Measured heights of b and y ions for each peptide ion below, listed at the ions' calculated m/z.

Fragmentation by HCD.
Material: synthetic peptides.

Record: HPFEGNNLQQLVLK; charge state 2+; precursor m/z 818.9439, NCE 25
147.113 = 700 [y1]
235.119 = 7997 [b2]
260.197 = 1899 [y2]
359.265 = 800 [y3]
382.187 = 300 [b3]
455.214 = 200 [b8²⁺]
472.349 = 400 [y4]
511.230 = 300 [b4]
519.244 = 500 [b9²⁺]
583.273 = 1800 [b10²⁺]
600.408 = 400 [y5]
639.815 = 1999 [b11²⁺]
689.349 = 800 [b12²⁺]
701.888 = 300 [y12²⁺]
728.466 = 300 [y6]
745.891 = 200 [b13²⁺]
750.414 = 9999 [y13²⁺]
796.337 = 200 [b7]
841.551 = 200 [y7]
909.421 = 500 [b8]
955.594 = 200 [y8]
1037.480 = 400 [b9]
1126.658 = 700 [y10]
1165.538 = 500 [b10]
1255.700 = 1100 [y11]
1278.623 = 500 [b11]
1377.691 = 900 [b12]
1402.769 = 4799 [y12]
1490.775 = 400 [b13]
1499.822 = 800 [y13]

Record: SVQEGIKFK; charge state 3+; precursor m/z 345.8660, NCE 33
147.113 = 6801 [y1]
187.108 = 2199 [b2]
268.184 = 300 [y4²⁺]
294.181 = 9999 [y2]
296.694 = 1800 [y5²⁺]
315.166 = 200 [b3]
361.216 = 200 [y6²⁺]
422.276 = 6801 [y3]
425.245 = 100 [y7²⁺]
535.360 = 700 [y4]
592.382 = 4899 [y5]
721.424 = 1999 [y6]
849.483 = 200 [y7]

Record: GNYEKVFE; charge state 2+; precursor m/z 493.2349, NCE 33
148.060 = 9999 [y1]
172.072 = 6201 [b2]
295.129 = 5400 [y2]
335.135 = 1100 [b3]
464.178 = 1200 [b4]
522.292 = 4199 [y4]
651.335 = 3701 [y5]
691.341 = 3000 [b6]
814.398 = 2400 [y6]

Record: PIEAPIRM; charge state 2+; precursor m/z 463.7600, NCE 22
150.058 = 200 [y1]
211.144 = 4099 [b2]
258.652 = 400 [y4²⁺]
306.159 = 300 [y2]
340.187 = 1999 [b3]
358.692 = 200 [y6²⁺]
389.235 = 700 [b7²⁺]
411.224 = 1899 [b4]
415.234 = 300 [y7²⁺]
516.296 = 3999 [y4]
587.333 = 3200 [y5]
716.376 = 9999 [y6]
829.460 = 1100 [y7]

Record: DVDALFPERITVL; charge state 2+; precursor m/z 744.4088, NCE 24
132.102 = 200 [y1]
215.103 = 900 [b2]
231.170 = 1300 [y2]
330.130 = 1800 [b3]
332.218 = 200 [y3]
401.167 = 4899 [b4]
487.787 = 200 [y8²⁺]
514.251 = 4899 [b5]
522.261 = 300 [b9²⁺]
578.803 = 200 [b10²⁺]
601.403 = 200 [y5]
629.327 = 1100 [b11²⁺]
661.319 = 3300 [b6]
678.862 = 600 [b12²⁺]
730.446 = 100 [y6]
827.499 = 9999 [y7]
974.567 = 6298 [y8]
1043.516 = 300 [b9]
1087.651 = 1300 [y9]
1156.600 = 500 [b10]
1158.688 = 300 [y10]
1257.647 = 900 [b11]
1273.715 = 300 [y11]
1356.716 = 100 [b12]

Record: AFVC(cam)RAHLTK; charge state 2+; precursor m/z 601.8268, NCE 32
147.113 = 4799 [y1]
219.113 = 5097 [b2]
248.160 = 9999 [y2]
318.181 = 600 [b3]
361.245 = 3501 [y3]
421.708 = 9999 [b7²⁺]
443.240 = 900 [y7²⁺]
478.250 = 5200 [b8²⁺]
492.774 = 3000 [y8²⁺]
498.303 = 1000 [y4]
528.774 = 4599 [b9²⁺]
566.308 = 2099 [y9²⁺]
634.313 = 1400 [b5]
705.350 = 2600 [b6]
725.442 = 500 [y6]
842.409 = 8398 [b7]
885.472 = 3899 [y7]
955.493 = 6000 [b8]
984.541 = 3701 [y8]
1056.541 = 1300 [b9]
1131.609 = 300 [y9]

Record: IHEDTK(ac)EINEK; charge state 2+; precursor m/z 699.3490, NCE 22
147.113 = 500 [y1]
251.150 = 7299 [b2]
276.155 = 400 [y2]
380.193 = 1800 [b3]
390.198 = 1100 [y3]
495.220 = 900 [b4]
503.282 = 600 [y4]
596.267 = 300 [b5]
626.296 = 200 [b10²⁺]
632.325 = 700 [y5]
642.807 = 8500 [y10²⁺]
766.373 = 600 [b6]
802.430 = 200 [y6]
895.416 = 900 [b7]
903.478 = 1100 [y7]
1008.500 = 1500 [b8]
1018.505 = 2300 [y8]
1122.543 = 600 [b9]
1147.548 = 9999 [y9]
1251.585 = 600 [b10]

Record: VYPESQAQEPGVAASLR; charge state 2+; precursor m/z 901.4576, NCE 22
263.139 = 200 [b2]
375.235 = 200 [y3]
446.272 = 200 [y4]
517.309 = 400 [y5]
704.325 = 200 [b6]
770.392 = 9999 [y15²⁺]
775.362 = 300 [b7]
851.923 = 300 [y16²⁺]
899.495 = 500 [y9]
903.421 = 200 [b8]
1027.553 = 400 [y10]
1032.463 = 600 [b9]
1098.590 = 400 [y11]
1226.649 = 100 [y12]
1285.606 = 100 [b12]
1313.681 = 200 [y13]
1539.776 = 200 [y15]

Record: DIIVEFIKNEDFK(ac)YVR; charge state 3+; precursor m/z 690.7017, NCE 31
175.119 = 1500 [y1]
229.118 = 9999 [b2]
274.187 = 700 [y2]
342.202 = 4799 [b3]
377.716 = 100 [y5²⁺]
437.251 = 1800 [y3]
441.271 = 600 [b4]
570.313 = 300 [b5]
607.356 = 1300 [y4]
620.820 = 3899 [y9²⁺]
677.362 = 1500 [y10²⁺]
717.382 = 200 [b6]
750.896 = 2600 [y11²⁺]
754.425 = 2900 [y5]
815.417 = 4499 [y12²⁺]
864.951 = 4899 [y13²⁺]
869.452 = 1999 [y6]
921.493 = 3601 [y14²⁺]
998.494 = 1899 [y7]
1112.537 = 6401 [y8]
1240.632 = 3601 [y9]
1353.716 = 900 [y10]
1500.785 = 300 [y11]